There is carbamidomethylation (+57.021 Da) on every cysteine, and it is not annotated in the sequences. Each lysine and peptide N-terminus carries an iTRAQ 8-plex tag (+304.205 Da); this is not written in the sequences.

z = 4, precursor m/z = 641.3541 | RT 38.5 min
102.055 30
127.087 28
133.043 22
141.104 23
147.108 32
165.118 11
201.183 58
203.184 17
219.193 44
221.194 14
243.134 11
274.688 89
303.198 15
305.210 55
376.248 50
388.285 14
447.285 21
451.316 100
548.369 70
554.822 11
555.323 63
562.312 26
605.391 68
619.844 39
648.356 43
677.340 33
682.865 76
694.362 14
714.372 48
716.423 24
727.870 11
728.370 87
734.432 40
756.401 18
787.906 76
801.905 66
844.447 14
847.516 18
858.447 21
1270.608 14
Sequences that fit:
  AADDKEGCFLLEGPK: 0.99
Modifications: only the fixed ones | Elemental formula: C92[13C]21H184N27[15N]3O34S | Theoretical neutral mass: 2561.3928 Da | Backbone bonds with an ion: 14 of 14 | Measured neutral mass: 2561.387 Da | Peptide ends: one end was not made by the enzyme | Order not fixed by the main ion series: none
Labelled peaks: 451.32 = y1; 274.69 = y2 2+; 728.37 = b8 2+; 548.37 = y2; 605.39 = y3; 801.91 = b9 2+; 555.32 = b5 2+; 305.21 = cleaved tag; 376.25 = b1; 648.36 = b7 2+; 734.43 = y4; 619.84 = b6 2+; 677.34 = b4; 102.06 = immonium E; 562.31 = b3; 716.42 = y4-H2O; 133.04 = immonium C(cam); 858.45 = b10 2+; 447.29 = b2; 847.52 = y5; 303.20 = y3 2+; 243.13 = internal LE

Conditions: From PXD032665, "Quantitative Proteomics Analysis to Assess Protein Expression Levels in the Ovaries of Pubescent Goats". The sample comes from Capra hircus. Sample conditions: strain: Anhui white goat; material: ovary; itraq mix: prepubertal and pubertal ovaries. The digesting enzyme was trypsin. Data were collected on Q Exactive HF.